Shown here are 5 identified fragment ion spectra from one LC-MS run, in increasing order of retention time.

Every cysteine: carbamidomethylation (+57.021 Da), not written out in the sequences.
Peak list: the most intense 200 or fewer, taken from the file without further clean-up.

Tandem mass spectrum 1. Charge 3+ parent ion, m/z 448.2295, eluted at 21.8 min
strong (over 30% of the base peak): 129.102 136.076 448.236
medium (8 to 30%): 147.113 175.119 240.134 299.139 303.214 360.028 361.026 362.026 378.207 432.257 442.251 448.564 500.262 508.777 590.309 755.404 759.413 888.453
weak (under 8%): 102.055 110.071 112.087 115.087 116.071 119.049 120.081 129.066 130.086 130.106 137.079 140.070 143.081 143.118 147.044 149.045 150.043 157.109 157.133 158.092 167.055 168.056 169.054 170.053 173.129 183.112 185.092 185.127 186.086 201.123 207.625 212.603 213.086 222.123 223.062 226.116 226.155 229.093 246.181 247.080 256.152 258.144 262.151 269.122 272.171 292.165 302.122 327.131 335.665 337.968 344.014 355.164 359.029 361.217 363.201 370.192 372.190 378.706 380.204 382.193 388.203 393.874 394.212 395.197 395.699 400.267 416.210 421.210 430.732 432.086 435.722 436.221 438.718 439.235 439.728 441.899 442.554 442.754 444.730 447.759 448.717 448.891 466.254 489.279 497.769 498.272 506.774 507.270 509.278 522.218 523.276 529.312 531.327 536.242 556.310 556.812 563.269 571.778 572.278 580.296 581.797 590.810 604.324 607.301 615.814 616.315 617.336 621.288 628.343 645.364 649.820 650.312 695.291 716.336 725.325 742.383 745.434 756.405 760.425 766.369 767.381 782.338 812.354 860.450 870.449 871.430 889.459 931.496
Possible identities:
1) YYKENNVEKR - near certain
Modified residues: none | Molecular formula: C59H91N17O19 | Matched intensity: 43% | Bond coverage: 9 of 9 | Precursor neutral mass: 1341.667 Da
Explained peaks: 102.055 (E immonium) | 112.087 (R-NH3 immonium) | 136.076 (Y immonium) | 137.079 (Y immonium 13C) | 157.109 (y1-H2O) | 158.092 (y1-NH3) | 175.119 (y1) | 207.625 (y3-H2O^2) | 229.093 (int NN) | 240.134 (int KE-H2O) | 258.144 (int KE) | 292.165 (int YK) | 299.139 (a2) | 303.214 (y2) | 327.131 (b2) | 372.190 (int KEN) | 380.204 (y6^2) | 393.874 (y9^3) | 394.212 (y9^3 13C) | 421.210 (int YKE) | 432.257 (y3) | 435.722 (y7-H2O^2) | 436.221 (y7-H2O^2 13C) | 442.554 (p-NH3^3) | 444.730 (y7^2) | 500.262 (y8-NH3^2) | 508.777 (y8^2) | 509.278 (y8^2 13C) | 531.327 (y4) | 581.797 (y9-NH3^2) | 590.309 (y9^2) | 590.810 (y9^2 13C) | 628.343 (y5-NH3) | 645.364 (y5) | 742.383 (y6-NH3) | 759.413 (y6) | 812.354 (b6) | 870.449 (y7-H2O) | 871.430 (y7-NH3) | 888.453 (y7) | 889.459 (y7 13C)
Probable second peptide in the scan: LANNADKQQVSR/3 at m/z 448.57, with 185.127 (b2) | 262.151 (y2) | 361.217 (y3) | 489.279 (y4) | 617.336 (y5) | 745.434 (y6) | 931.496 (y8)

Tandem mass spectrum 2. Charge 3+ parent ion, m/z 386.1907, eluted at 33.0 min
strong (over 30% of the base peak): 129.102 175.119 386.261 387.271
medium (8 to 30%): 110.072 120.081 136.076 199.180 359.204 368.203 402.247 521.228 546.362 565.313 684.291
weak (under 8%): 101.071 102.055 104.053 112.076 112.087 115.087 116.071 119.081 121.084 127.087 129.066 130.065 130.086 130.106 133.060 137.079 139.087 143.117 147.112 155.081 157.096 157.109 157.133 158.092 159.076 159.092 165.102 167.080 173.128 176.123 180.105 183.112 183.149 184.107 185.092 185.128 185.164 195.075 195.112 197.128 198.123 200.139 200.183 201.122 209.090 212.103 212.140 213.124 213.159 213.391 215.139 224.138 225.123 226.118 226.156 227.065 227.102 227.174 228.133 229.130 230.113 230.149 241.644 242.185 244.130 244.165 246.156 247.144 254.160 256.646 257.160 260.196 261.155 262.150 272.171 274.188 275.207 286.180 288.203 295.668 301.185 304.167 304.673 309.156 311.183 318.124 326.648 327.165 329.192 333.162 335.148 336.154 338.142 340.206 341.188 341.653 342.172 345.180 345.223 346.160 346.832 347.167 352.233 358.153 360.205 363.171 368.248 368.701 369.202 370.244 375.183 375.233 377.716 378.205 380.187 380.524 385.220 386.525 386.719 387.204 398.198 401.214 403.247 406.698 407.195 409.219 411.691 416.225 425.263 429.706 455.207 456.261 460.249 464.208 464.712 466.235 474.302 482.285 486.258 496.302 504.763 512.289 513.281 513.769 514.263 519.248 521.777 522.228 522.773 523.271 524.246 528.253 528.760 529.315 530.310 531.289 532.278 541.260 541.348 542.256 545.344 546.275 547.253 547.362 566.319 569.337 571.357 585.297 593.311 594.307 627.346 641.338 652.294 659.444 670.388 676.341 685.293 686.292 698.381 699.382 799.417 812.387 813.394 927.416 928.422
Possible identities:
1) TKDKYWCR - near certain
Modified residues: only the fixed ones | Molecular formula: C51H77N15O14S | Matched intensity: 21% | Bond coverage: 7 of 7 | Precursor neutral mass: 1155.550 Da
Explained peaks: 112.087 (R-NH3 immonium) | 136.076 (Y immonium) | 137.079 (Y immonium 13C) | 157.109 (y1-H2O) | 158.092 (y1-NH3) | 159.092 (W immonium) | 175.119 (y1) | 176.123 (y1 13C) | 212.140 (b2-H2O) | 213.124 (b2-NH3) | 228.133 (b4-H2O^2) | 230.149 (b2) | 318.124 (y2-NH3) | 327.165 (b3-H2O) | 335.148 (y2) | 336.154 (y2 13C) | 345.180 (b3) | 380.187 (p-H2O^3) | 380.524 (p-H2O^3 13C) | 406.698 (y5^2) | 407.195 (int DKY) | 455.207 (y6-H2O^2) | 464.208 (y6^2) | 464.712 (y6^2 13C) | 519.248 (y7-H2O^2) | 521.228 (y3) | 522.228 (y3 13C) | 528.253 (y7^2) | 684.291 (y4) | 685.293 (y4 13C) | 686.292 (y4 13C2) | 812.387 (y5) | 813.394 (y5 13C) | 927.416 (y6) | 928.422 (y6 13C)

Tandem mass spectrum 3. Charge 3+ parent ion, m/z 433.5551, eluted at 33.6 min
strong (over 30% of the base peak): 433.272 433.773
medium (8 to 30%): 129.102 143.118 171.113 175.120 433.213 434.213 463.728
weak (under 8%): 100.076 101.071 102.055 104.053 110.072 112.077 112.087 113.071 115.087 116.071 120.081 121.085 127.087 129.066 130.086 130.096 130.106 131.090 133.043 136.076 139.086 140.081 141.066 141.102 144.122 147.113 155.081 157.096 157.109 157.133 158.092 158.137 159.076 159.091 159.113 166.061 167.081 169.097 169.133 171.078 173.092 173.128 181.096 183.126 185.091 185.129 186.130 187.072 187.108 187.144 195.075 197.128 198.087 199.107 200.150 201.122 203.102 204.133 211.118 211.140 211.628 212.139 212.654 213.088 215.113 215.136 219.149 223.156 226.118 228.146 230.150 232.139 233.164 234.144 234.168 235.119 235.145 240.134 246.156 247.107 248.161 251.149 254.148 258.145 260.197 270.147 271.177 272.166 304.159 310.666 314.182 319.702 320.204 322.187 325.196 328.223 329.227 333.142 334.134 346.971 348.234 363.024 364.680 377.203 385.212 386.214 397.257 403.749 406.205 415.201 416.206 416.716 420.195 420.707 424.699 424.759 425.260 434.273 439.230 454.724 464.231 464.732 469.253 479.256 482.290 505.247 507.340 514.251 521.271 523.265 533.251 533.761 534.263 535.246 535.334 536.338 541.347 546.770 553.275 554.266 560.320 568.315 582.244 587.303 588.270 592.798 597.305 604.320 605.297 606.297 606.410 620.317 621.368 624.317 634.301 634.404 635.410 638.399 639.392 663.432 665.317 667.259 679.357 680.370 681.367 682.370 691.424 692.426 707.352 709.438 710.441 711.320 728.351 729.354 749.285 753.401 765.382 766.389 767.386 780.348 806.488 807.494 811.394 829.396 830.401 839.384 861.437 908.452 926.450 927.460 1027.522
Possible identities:
1) AVTTPTCGNHIK - near certain
Modified residues: only the fixed ones | Molecular formula: C54H91N17O18S | Matched intensity: 20% | Bond coverage: 9 of 11 | Precursor neutral mass: 1297.643 Da
Explained peaks: 110.072 (H immonium) | 129.102 (y1-H2O) | 130.086 (y1-NH3) | 130.106 (y1-H2O 13C) | 131.090 (y1-NH3 13C) | 133.043 (C(cam) immonium) | 143.118 (a2) | 144.122 (a2 13C) | 147.113 (y1) | 171.113 (b2) | 254.148 (b3-H2O) | 260.197 (y2) | 364.680 (y6^2) | 397.257 (y3) | 415.201 (y7^2) | 454.724 (y8-H2O^2) | 463.728 (y8^2) | 464.231 (y8^2 13C) | 464.732 (y8^2 13C2) | 505.247 (y9-H2O^2) | 514.251 (y9^2) | 568.315 (y5) | 667.259 (int PTCGNH) | 711.320 (y6-NH3) | 728.351 (y6) | 729.354 (y6 13C) | 811.394 (y7-H2O) | 829.396 (y7) | 830.401 (y7 13C) | 926.450 (y8) | 927.460 (y8 13C)
Probable second peptide in the scan: RAPPLVGR/2 at m/z 433.27, with 175.120 (y1) | 228.146 (b2) | 232.139 (y2) | 325.196 (b3) | 535.334 (b5) | 541.347 (y5) | 634.404 (b6) | 638.399 (y6) | 691.424 (b7) | 709.438 (y7)

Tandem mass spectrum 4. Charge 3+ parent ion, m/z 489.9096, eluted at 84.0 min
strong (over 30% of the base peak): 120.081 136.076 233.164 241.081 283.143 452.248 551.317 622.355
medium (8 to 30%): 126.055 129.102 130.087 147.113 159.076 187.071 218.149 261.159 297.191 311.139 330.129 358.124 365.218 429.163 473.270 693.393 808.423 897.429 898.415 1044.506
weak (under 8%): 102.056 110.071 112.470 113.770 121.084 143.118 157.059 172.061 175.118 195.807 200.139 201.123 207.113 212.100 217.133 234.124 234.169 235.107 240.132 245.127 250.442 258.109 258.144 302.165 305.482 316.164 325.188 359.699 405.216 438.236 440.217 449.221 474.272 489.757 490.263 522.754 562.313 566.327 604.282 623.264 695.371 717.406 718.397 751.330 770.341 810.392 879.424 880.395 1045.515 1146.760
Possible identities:
1) LFYFSDEKYQK - near certain
Modified residues: none | Molecular formula: C71H98N14O20 | Matched intensity: 42% | Bond coverage: 8 of 10 | Precursor neutral mass: 1466.707 Da
Explained peaks: 102.056 (E immonium) | 120.081 (F immonium) | 121.084 (F immonium 13C) | 129.102 (y1-H2O) | 130.087 (y1-NH3) | 136.076 (Y immonium) | 147.113 (y1) | 233.164 (a2) | 234.169 (a2 13C) | 258.144 (y2-NH3) | 261.159 (b2) | 438.236 (y3) | 440.217 (y7-H2O^2) | 449.221 (y7^2) | 522.754 (y8^2) | 566.327 (y4) | 604.282 (y9^2) | 695.371 (y5) | 810.392 (y6) | 879.424 (y7-H2O) | 880.395 (y7-NH3) | 897.429 (y7) | 1044.506 (y8) | 1045.515 (y8 13C)

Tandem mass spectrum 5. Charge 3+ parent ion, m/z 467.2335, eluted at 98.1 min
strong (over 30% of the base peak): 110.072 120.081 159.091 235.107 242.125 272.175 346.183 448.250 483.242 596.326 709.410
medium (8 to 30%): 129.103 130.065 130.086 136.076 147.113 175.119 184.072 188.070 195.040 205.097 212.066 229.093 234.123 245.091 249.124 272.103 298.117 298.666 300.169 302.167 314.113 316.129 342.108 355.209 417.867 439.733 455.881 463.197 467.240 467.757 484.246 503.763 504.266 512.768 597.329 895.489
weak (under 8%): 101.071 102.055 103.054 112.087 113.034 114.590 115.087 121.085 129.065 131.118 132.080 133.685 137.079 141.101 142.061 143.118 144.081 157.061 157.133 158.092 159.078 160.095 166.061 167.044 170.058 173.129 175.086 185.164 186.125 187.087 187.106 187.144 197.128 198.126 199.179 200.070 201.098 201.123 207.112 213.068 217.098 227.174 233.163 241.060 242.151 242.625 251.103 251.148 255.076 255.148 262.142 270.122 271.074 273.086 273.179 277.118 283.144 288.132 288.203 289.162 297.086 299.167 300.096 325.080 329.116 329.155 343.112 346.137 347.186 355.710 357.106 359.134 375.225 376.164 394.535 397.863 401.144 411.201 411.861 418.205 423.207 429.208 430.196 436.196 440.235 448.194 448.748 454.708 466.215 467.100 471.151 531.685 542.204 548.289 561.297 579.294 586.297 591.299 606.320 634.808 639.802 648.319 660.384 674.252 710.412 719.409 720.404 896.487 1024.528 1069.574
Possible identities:
1) NNFEWILHGNR - near certain
Modified residues: none | Molecular formula: C63H90N20O17 | Matched intensity: 61% | Bond coverage: 9 of 10 | Precursor neutral mass: 1398.679 Da
Explained peaks: 102.055 (E immonium) | 110.072 (H immonium) | 112.087 (R-NH3 immonium) | 120.081 (F immonium) | 121.085 (F immonium 13C) | 158.092 (y1-NH3) | 159.091 (W immonium) | 160.095 (W immonium 13C) | 175.119 (y1) | 199.179 (int IL-CO) | 201.098 (a2) | 212.066 (b2-NH3) | 213.068 (b2-NH3 13C) | 227.174 (int IL) | 229.093 (b2) | 242.125 (y4^2) | 242.625 (y4^2 13C) | 249.124 (int FE-CO) | 251.148 (int LH) | 272.175 (int WI-CO) | 273.179 (int WI-CO 13C) | 277.118 (int FE) | 288.132 (int EW-CO) | 289.162 (y2) | 298.117 (int EW-H2O) | 298.666 (y5^2) | 299.167 (y5^2 13C) | 300.169 (int WI) | 316.129 (int EW) | 329.155 (y3-NH3) | 346.183 (y3) | 347.186 (y3 13C) | 355.209 (y6^2) | 355.710 (y6^2 13C) | 359.134 (b3-NH3) | 376.164 (b3) | 439.733 (y7-NH3^2) | 440.235 (y7-NH3^2 13C) | 448.250 (y7^2) | 448.748 (y7^2 13C) | 463.197 (int FEW) | 483.242 (y4) | 484.246 (y4 13C) | 503.763 (y8-H2O^2) | 504.266 (y8-H2O^2 13C) | 512.768 (y8^2) | 579.294 (y5-NH3) | 596.326 (y5) | 597.329 (y5 13C) | 634.808 (y10-NH3^2) | 674.252 (b5-NH3) | 709.410 (y6) | 710.412 (y6 13C) | 895.489 (y7) | 896.487 (y7 13C) | 1024.528 (y8)

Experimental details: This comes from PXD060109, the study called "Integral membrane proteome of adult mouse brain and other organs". Taxon: Mus musculus. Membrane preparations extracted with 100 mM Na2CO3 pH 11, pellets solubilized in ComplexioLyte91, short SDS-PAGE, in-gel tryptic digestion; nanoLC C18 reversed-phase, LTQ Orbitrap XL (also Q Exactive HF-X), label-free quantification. The sample: genotype: wild type; material: spleen; extract: integral membrane fraction (carbonate-extracted); time: adult. The digest was prepared with trypsin.